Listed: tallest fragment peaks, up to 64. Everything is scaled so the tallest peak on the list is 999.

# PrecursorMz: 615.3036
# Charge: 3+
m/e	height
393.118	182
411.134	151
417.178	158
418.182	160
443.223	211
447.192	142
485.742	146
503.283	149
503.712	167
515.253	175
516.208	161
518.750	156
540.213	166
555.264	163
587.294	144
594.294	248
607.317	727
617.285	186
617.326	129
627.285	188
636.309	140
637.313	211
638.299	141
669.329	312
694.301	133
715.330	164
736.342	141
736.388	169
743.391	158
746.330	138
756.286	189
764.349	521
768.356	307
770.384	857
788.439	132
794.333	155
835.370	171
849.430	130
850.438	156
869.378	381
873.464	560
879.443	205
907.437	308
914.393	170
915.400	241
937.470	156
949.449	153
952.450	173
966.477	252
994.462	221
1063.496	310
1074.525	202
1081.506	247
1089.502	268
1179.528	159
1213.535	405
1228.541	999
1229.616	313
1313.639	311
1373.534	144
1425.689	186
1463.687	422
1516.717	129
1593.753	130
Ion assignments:
| m/z | ion |
|---|---|
| 503.283 | y5 |
| 850.438 | y8 +SM(ox)I |
| 937.470 | y9 +S |
| 1074.525 | y10 +H |
| 1593.753 | y14 |
| 607.317 | b5 |
| 770.384 | b6 +Y |
| 907.437 | b7 +H |
| 994.462 | b8 +S |
| 1081.506 | b9 +S |
| 1228.541 | b10 +M(ox) |
| 764.349 | b13²⁺ +IAD |
| 873.464 | y9-CH4SO |
| 1063.496 | b9-H2O |
| 1463.687 | b13-CH4SO |
| 879.443 | a7 |
| 966.477 | a8 |
| 447.192 | int. M(ox)IAD |
Putative IDs:
#1 HLNLEYHSSM(ox)IADAVK (0.99)
Elemental formula: C80H126N22O26S | Theoretical neutral mass: 1842.8934 Da | Mass error: -2.4 ppm | Share of listed intensity explained: 43% | Bonds covered: 9 of 15 | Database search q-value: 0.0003 | Protein's organism: Mus musculus | Order taken from the database: H1-L2, N3-E5, A12-D13, A14-K16

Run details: The sample comes from Mus musculus. Experimental condition: material: sperm from caudal epididymis; time: 8 weeks old; multiplexed genotypes: Tmem232 knockout and wild type. Protein cleavage by trypsin. These spectra were measured on timsTOF Pro. Fragment m/z values are singly charged equivalents where a charge could be assigned, and as recorded otherwise.